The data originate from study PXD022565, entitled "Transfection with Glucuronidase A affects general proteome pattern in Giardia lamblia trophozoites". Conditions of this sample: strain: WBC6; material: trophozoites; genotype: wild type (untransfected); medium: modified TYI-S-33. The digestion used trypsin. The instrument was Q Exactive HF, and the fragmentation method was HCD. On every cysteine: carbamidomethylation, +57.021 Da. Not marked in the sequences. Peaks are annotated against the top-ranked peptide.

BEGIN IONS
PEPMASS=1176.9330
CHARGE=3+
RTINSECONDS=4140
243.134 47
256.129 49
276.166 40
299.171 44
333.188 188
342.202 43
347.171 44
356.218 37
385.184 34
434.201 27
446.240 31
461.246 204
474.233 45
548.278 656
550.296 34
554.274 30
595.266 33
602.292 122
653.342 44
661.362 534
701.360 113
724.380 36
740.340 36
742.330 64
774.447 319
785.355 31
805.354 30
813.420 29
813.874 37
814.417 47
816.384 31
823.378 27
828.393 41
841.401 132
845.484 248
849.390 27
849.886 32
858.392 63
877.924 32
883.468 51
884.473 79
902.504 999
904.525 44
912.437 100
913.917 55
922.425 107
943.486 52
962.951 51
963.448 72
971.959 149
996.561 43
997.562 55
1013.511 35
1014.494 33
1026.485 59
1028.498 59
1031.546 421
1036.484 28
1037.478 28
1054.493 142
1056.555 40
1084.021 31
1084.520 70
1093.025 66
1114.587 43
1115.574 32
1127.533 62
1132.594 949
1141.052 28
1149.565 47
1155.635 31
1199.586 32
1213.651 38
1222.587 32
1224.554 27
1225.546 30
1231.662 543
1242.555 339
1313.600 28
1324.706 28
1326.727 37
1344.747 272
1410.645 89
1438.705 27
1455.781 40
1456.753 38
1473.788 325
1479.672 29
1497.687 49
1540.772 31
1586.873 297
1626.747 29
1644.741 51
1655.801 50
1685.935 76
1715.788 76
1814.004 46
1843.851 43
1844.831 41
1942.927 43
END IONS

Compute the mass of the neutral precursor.
First m/z − 1.00728, then × 3: 3527.777 Da.

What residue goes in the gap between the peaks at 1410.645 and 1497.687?
gap=87.042; residue=serine (S); residue mass=87.032

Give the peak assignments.
276.17: y2 +TR | 333.19: y3 +G | 461.25: y4 +Q | 548.28: y5 +S | 661.36: y6 +L | 774.45: y7 +I | 845.48: y8 +A | 902.50: y9 +G | 1031.55: y10 +E | 1132.59: y11 +T | 1231.66: y12 +V | 1344.75: y13 +L | 1473.79: y14 +E | 1586.87: y15 +I | 1685.94: y16 +V | 1814.00: y17 +Q | 595.27: b6 | 742.33: b7 +F | 841.40: b8 +V | 912.44: b9 +A | 1026.49: b10 +N | 1127.53: b11 +T | 1242.56: b12 +D | 1410.65: b14 +PA | 1497.69: b15 +S | 1644.74: b16 +F | 1715.79: b17 +A | 858.39: b17^2 | 1843.85: b18 +Q | 922.43: b18^2 | 1942.93: b19 +V | 971.96: b19^2 | 1028.50: b20^2 +I | 1093.03: b21^2 +E | 1149.57: b22^2 +L | 1114.59: y11-H2O | 1115.57: y11-NH3 | 1213.65: y12-H2O | 1326.73: y13-H2O | 1455.78: y14-H2O | 1456.75: y14-NH3 | 1224.55: b12-H2O | 1479.67: b15-H2O | 740.34: b15-H2O^2 | 1626.75: b16-H2O | 813.87: b16-H2O^2 | 849.39: b17-H2O^2 | 849.89: b17-NH3^2 | 913.92: b18-NH3^2 | 962.95: b19-H2O^2 | 963.45: b19-NH3^2 | 1084.02: b21-H2O^2 | 1141.05: b22-NH3^2 | 243.13: internal-IE | 256.13: internal-PAS | 299.17: internal-AQV | 342.20: internal-VIE | 347.17: internal-FAQ | 356.22: internal-IEL | 434.20: internal-SFAQ | 446.24: internal-FAQV | 474.23: internal-PASFA | 554.27: internal-PTAHF | 602.29: internal-PASFAQ | 653.34: internal-PTAHFV | 1084.52: b21-H2O^2 isotope

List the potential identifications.
1) GMPTAHFVANTDPASFAQVIELVTEGAILSQGTR (very strong)

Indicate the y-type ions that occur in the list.
y2, y3, y4, y5, y6, y7, y8, y9, y10, y11, y12, y13, y14, y15, y16 and y17.

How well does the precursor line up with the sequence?
Computed m/z 1176.9312, giving +1.5 ppm error.

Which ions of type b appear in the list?
b6, b7, b8, b9, b10, b11, b12, b14, b15, b16, b17, b18, b19, b20, b21 and b22.